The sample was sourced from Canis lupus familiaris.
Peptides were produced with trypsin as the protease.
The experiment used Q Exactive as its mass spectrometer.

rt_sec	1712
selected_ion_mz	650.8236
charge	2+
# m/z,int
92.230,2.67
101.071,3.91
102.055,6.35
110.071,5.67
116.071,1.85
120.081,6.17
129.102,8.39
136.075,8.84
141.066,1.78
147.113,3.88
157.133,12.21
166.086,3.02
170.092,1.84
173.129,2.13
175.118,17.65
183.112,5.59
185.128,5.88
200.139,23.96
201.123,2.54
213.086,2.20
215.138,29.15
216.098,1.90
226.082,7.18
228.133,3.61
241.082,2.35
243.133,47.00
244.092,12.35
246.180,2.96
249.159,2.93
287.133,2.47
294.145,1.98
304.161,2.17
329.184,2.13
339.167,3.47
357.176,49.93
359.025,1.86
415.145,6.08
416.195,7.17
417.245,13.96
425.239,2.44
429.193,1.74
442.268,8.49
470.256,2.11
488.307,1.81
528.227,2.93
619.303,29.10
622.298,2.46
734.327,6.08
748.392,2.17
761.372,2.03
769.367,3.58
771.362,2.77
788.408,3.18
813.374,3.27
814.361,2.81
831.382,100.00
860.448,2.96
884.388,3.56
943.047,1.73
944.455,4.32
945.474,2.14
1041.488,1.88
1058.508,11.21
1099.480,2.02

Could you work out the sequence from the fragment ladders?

For precursor m/z 650.8236 and charge 2+: neutral mass 1299.633 Da.

y ions read from the C-terminal end; the starting point is water plus a proton (19.018):
y1 175.118: +156.100 = R
y2 304.161: +129.043 = E
y3 417.245: +113.084 = L/I
y5 619.303: +202.058 = a gap, perhaps A + M, or C + V, or D + S
y6 734.327: +115.024 = D
y7 831.382: +97.055 = P
y9 1058.508: +227.126 = a gap, perhaps A + R, or L/I + N, or Q + V
The last y ion falls 242.13 short of MH+, which corresponds to a gap, perhaps E + L/I, or K + N

b series read N-terminus first; origin at a proton (1.007):
b2 243.133: +242.126 = a gap, perhaps E + L/I, or K + N
b3 357.176: +114.043 = N
b4 470.256: +113.080 = L/I
b? 769.367: +299.111 = an unresolved gap

From b 769.367, y 619.303 and the neutral mass: 87.02 = S
From b 769.367, y 417.245 and the neutral mass: 115.04 = D

Result: [242.126 Da]NLPDSDLER, incomplete where a mass is shown. Mass does not tell L from I, so L stands for either.

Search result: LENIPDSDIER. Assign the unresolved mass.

- LE: calculated 242.127, observed 242.126
The peptide's calculated mass is 1299.631 Da.

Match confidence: 0.99
What each peak is: [(175.118, "y1"), (304.161, "y2"), (417.245, "y3"), (619.303, "y5"), (734.327, "y6"), (831.382, "y7"), (416.195, "y7(2+)"), (1058.508, "y9"), (243.133, "b2"), (357.176, "b3"), (470.256, "b4"), (769.367, "b7"), (287.133, "y2-NH3"), (813.374, "y7-H2O"), (814.361, "y7-NH3"), (1041.488, "y9-NH3"), (339.167, "b3-H2O"), (215.138, "a2"), (329.184, "a3"), (442.268, "a4"), (200.139, "internal NI-CO"), (213.086, "internal PD"), (216.098, "internal EN-CO"), (226.082, "internal EN-H2O"), (228.133, "internal NI"), (244.092, "internal EN"), (415.145, "internal PDSD"), (528.227, "internal PDSDI"), (102.055, "immonium E")]